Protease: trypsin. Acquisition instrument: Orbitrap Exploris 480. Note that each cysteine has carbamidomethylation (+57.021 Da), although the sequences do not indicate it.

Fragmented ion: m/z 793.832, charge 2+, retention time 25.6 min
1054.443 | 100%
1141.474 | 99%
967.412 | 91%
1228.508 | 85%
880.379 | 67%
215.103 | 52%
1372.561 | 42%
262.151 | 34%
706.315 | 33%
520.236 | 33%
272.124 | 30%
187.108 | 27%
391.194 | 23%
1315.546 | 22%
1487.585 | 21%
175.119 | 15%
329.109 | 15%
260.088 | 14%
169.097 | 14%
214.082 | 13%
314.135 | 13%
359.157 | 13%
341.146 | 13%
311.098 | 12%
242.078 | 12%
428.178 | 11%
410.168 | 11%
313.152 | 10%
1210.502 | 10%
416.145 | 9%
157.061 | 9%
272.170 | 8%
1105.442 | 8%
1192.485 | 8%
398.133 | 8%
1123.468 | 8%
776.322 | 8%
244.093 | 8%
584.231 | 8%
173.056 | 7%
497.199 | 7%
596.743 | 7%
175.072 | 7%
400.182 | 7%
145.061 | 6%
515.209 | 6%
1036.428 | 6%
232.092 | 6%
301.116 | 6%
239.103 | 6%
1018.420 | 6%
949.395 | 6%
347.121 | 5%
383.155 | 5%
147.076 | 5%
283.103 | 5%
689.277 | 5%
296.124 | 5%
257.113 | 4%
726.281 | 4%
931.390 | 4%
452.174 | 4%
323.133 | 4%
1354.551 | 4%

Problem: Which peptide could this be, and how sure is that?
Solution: {"VDGSSSSSSSWEESR": "secure"}

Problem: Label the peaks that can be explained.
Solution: 175.119 (y1), 262.151 (y2), 391.194 (y3), 520.236 (y4), 706.315 (y5), 880.379 (y7), 967.412 (y8), 1054.443 (y9), 1141.474 (y10), 1228.508 (y11), 1315.546 (y12), 1372.561 (y13), 1487.585 (y14), 215.103 (b2), 272.124 (b3), 359.157 (b4), 776.322 (y6-NH3), 949.395 (y8-H2O), 1036.428 (y9-H2O), 1123.468 (y10-H2O), 1210.502 (y11-H2O), 1354.551 (y13-H2O), 341.146 (b4-H2O), 428.178 (b5-H2O), 515.209 (b6-H2O), 689.277 (b8-H2O), 187.108 (a2), 145.061 (int GS), 147.076 (int SS-CO), 157.061 (int SS-H2O), 173.056 (int DG), 175.072 (int SS), 214.082 (int GSS-H2O), 232.092 (int GSS), 242.078 (int DGS-H2O), 260.088 (int DGS), 347.121 (int DGSS)

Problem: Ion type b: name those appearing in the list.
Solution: b2, b3 and b4.

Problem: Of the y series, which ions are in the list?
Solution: y1, y2, y3, y4, y5, y7, y8, y9, y10, y11, y12, y13 and y14.